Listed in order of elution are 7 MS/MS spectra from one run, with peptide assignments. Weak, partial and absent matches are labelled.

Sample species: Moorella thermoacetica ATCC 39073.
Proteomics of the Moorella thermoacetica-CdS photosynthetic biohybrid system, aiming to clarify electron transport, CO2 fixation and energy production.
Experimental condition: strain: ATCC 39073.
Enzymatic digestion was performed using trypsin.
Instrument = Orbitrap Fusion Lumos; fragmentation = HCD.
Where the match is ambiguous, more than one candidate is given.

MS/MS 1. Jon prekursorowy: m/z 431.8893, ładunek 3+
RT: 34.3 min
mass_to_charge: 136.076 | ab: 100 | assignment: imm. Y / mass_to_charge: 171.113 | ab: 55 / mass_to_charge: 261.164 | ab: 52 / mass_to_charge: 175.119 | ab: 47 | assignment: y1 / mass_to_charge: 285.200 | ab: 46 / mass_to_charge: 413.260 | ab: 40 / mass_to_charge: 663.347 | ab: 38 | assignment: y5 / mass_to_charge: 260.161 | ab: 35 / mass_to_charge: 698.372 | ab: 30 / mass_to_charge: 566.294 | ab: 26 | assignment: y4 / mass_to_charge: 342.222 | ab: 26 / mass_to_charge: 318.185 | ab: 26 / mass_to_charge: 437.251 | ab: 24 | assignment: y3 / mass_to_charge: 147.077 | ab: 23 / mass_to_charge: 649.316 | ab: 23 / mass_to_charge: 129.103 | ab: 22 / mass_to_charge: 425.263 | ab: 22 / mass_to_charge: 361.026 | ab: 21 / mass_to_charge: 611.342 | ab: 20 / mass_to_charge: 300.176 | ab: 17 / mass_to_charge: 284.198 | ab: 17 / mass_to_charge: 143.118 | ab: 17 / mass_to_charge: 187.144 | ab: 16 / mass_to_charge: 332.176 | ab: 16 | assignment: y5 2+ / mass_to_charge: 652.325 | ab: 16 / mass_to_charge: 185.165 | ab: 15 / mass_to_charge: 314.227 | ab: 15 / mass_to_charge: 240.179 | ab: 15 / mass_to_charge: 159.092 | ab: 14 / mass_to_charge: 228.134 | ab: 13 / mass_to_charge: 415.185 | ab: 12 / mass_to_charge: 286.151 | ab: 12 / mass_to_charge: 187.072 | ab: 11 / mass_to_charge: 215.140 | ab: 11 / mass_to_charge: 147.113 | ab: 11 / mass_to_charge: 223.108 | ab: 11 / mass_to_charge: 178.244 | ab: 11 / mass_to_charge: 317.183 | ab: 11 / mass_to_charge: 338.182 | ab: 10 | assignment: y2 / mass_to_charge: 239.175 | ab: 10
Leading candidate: LKEEMPEVYR [secure, 99%]
Modifications: none
Share of listed intensity explained: 27%
Bonds covered: 5 of 9
Peptide ends: one end was not made by the enzyme

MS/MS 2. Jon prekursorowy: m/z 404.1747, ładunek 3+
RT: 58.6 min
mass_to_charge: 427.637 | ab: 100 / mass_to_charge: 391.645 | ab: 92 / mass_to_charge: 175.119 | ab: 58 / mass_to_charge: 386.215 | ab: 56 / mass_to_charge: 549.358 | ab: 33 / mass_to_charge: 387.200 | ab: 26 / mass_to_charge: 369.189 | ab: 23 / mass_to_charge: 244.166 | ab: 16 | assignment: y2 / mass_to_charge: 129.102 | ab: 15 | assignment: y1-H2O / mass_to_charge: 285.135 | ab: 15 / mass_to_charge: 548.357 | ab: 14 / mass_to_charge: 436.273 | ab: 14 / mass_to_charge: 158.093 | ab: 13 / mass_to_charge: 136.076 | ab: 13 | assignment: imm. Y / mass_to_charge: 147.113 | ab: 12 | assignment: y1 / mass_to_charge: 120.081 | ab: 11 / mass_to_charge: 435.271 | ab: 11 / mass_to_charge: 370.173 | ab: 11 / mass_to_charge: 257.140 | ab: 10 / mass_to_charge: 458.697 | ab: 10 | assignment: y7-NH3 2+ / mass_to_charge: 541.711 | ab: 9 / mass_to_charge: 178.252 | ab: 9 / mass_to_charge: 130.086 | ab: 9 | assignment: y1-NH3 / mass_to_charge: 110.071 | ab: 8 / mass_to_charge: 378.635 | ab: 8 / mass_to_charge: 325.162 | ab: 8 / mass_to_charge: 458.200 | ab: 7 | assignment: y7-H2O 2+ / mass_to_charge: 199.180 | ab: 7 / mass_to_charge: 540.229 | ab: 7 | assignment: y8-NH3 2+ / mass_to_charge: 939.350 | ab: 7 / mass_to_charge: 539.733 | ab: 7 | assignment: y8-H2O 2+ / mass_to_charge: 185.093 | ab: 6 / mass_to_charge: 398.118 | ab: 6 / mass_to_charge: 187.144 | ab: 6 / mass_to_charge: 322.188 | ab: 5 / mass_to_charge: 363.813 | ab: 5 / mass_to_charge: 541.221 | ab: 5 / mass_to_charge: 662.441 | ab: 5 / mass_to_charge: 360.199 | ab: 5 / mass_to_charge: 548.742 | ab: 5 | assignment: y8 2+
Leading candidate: NYYYPDLPK and a calcium ion in place of two protons (+37.947 Da), position not fixed by the fragments [uncertain, 40%]

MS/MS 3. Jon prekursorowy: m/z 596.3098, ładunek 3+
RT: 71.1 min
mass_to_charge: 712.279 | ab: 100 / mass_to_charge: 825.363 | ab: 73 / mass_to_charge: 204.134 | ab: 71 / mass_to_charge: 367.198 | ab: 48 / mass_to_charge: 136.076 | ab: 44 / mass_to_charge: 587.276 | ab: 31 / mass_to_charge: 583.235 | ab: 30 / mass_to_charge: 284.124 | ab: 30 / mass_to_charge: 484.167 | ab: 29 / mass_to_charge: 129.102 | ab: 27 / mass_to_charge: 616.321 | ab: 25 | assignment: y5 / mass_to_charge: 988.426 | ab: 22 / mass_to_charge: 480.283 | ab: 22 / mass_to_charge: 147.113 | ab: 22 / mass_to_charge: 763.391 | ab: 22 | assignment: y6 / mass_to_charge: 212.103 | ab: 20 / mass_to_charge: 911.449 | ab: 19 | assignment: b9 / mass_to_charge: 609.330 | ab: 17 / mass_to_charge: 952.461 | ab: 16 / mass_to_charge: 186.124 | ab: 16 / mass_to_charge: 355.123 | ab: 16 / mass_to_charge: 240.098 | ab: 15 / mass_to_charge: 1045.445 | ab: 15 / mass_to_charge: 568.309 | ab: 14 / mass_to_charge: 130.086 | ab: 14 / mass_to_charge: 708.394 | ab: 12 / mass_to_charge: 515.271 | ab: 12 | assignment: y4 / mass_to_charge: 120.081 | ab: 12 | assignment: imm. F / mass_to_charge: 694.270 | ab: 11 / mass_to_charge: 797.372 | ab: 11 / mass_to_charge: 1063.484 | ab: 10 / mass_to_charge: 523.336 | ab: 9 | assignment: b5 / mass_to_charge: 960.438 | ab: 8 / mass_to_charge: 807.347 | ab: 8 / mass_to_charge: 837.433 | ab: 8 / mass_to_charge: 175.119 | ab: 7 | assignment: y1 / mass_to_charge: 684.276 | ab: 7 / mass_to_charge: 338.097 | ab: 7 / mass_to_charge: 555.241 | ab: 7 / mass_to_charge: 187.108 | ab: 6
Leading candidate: RPVAVC(cam)GGNLFTGPWR [probable, 90%]
Modifications: carbamidomethylation on C6
Share of listed intensity explained: 12%
Bonds covered: 6 of 15
Protein: NADP(+)-dependent formate dehydrogenase subunit beta (fdhB, P77907)
Protein positions: 276-291

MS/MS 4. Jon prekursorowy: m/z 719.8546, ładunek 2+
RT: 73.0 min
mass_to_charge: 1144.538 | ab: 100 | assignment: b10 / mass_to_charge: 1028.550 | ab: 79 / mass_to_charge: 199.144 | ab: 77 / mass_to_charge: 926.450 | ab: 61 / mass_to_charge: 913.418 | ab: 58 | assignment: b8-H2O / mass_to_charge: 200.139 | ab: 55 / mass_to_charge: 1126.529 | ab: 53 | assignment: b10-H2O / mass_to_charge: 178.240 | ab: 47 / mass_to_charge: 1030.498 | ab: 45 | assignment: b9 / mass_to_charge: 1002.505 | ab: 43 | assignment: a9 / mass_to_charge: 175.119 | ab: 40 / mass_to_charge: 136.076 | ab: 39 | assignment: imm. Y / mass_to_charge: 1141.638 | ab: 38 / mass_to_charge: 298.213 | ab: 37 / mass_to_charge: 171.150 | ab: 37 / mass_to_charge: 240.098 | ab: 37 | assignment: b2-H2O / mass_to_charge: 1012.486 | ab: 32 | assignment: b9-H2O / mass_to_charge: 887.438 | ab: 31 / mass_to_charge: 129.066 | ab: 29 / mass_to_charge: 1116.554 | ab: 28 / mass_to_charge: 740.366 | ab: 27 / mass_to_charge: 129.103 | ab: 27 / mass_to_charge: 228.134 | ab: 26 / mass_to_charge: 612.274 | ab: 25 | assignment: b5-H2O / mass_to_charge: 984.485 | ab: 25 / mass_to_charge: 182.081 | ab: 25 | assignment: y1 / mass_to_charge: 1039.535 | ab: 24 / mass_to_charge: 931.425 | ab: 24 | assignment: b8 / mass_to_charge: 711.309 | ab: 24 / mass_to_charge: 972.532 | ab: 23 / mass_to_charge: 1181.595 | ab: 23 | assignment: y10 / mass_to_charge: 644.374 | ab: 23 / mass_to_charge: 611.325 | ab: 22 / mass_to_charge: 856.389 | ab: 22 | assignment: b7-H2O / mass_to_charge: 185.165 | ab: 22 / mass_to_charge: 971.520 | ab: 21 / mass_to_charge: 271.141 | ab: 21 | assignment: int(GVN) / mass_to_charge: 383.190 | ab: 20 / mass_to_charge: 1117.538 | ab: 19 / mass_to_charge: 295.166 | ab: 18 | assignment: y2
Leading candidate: EQTDRPFGVNIY [probable, 90%]
Modifications: none
Share of listed intensity explained: 40%
Bonds covered: 5 of 11
Peptide ends: one end was not made by the enzyme

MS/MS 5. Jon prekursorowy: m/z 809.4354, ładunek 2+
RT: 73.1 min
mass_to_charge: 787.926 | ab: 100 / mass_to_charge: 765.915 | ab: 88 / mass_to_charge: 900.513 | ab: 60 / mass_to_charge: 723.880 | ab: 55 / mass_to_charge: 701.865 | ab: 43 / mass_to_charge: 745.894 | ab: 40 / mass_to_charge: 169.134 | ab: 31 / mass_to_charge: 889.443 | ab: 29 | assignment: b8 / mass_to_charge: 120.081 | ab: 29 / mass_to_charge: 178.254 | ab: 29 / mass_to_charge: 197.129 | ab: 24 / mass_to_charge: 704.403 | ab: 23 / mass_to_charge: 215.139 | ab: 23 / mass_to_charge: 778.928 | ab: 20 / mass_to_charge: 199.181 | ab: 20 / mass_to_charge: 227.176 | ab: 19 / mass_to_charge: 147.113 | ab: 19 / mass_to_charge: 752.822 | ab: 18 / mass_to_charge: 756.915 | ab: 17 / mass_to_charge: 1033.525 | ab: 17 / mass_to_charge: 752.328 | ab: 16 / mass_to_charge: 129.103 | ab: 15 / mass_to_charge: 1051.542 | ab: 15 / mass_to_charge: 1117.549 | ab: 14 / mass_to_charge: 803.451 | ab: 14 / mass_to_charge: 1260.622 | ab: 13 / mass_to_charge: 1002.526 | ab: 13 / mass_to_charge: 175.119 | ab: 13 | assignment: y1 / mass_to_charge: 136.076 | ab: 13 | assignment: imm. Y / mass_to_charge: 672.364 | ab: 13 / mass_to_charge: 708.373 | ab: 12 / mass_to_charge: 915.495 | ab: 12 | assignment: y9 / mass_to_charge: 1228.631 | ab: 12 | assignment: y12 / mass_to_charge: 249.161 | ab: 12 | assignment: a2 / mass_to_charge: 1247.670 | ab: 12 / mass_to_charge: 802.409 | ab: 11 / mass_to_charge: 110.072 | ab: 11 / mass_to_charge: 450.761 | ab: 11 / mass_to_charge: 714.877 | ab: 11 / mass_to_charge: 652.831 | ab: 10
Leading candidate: YLINAQGEDVVAGIR [uncertain, 45%]

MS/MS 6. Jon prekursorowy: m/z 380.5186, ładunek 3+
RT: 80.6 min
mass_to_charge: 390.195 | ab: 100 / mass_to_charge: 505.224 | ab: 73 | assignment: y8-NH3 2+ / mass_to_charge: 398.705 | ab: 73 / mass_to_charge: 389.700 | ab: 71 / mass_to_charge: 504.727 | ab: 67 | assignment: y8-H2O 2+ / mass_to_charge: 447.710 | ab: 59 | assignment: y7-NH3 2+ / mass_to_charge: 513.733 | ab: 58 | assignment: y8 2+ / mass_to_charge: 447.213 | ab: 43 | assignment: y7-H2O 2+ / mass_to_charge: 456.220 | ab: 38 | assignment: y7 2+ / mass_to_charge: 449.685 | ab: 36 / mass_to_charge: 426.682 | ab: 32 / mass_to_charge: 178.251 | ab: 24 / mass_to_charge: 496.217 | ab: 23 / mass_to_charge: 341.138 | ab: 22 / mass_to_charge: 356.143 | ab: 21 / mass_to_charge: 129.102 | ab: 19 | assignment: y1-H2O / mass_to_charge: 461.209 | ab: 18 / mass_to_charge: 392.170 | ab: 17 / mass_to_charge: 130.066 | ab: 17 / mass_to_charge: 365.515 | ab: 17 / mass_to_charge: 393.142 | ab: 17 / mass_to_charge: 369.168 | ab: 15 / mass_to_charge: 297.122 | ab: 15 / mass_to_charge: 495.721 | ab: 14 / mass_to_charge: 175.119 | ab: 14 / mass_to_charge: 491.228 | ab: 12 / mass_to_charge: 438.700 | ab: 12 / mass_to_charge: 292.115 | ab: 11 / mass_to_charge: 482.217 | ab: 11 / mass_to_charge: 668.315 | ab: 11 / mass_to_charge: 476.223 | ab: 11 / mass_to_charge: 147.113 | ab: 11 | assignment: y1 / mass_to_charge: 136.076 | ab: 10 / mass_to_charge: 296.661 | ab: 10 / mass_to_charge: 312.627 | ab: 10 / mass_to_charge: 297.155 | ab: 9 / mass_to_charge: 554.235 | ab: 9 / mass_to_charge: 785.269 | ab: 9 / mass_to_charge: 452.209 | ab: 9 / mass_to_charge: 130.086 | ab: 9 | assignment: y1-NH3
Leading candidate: IDDWQALIK, carrying a calcium ion in place of two protons (+37.947 Da) at an undetermined site [outside chance, 25%]

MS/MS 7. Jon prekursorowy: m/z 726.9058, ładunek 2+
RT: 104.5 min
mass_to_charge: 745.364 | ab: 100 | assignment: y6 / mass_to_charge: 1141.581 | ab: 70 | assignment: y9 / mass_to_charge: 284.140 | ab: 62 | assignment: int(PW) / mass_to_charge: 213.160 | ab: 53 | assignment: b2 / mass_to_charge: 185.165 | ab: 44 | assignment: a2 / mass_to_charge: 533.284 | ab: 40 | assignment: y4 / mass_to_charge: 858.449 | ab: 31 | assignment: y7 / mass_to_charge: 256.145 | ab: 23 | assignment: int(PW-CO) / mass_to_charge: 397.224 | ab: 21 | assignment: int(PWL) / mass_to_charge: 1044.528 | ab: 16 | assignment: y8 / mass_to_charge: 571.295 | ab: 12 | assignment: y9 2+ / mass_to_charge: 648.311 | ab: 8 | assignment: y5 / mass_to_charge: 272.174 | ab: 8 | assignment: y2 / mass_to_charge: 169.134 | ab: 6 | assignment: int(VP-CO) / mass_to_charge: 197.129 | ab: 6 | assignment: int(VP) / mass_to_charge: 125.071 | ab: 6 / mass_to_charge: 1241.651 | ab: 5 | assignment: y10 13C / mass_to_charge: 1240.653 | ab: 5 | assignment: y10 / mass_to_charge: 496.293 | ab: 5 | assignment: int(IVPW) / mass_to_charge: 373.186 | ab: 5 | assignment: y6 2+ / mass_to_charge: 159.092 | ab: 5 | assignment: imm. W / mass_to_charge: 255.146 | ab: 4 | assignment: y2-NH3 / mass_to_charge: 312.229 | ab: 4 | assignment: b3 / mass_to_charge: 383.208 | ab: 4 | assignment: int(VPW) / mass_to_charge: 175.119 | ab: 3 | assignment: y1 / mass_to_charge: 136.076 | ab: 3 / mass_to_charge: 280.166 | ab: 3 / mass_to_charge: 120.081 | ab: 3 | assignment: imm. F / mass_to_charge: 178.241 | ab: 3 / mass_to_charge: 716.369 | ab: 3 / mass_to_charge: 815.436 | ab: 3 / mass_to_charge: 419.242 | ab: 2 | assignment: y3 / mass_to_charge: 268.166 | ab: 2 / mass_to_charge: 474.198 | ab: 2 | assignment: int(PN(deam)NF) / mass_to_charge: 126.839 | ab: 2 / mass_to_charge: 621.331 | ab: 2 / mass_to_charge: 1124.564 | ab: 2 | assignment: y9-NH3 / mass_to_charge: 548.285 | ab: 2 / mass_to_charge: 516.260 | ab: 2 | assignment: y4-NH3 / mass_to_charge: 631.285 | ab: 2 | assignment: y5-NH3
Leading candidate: VIVPWLPN(deam)NFPR [secure, 98%]
Modifications: deamidation on N8
Share of listed intensity explained: 95%
Bonds covered: 10 of 11